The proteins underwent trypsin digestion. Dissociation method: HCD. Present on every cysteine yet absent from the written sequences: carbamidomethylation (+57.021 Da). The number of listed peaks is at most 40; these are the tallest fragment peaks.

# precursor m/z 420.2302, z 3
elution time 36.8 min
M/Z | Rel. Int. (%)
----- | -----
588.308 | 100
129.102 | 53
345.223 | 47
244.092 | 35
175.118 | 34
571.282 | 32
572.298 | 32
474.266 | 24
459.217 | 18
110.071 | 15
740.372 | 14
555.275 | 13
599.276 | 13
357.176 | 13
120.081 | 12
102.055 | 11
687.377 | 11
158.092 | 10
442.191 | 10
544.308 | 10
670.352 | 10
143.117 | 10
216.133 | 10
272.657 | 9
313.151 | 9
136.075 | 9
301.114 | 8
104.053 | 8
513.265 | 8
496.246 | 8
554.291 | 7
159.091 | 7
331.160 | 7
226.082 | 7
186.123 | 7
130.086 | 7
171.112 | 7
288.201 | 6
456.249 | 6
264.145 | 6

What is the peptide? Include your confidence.
#1 SKDQLVNEGIR	0.98

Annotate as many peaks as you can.
immonium E = 102.055 | int. GI-CO = 143.117 | y1-NH3 = 158.092 | int. GI = 171.112 | y1 = 175.118 | b2 = 216.133 | int. DQ = 244.092 | y2 = 288.201 | int. NEG = 301.114 | b3-H2O = 313.151 | b3 = 331.160 | y3 = 345.223 | int. DQL = 357.176 | b4-NH3 = 442.191 | b4 = 459.217 | y4 = 474.266 | y9-H2O++ = 513.265 | a5 = 544.308 | b5-H2O = 554.291 | b5-NH3 = 555.275 | y5-NH3 = 571.282 | b5 = 572.298 | y5 = 588.308 | y6-NH3 = 670.352 | y6 = 687.377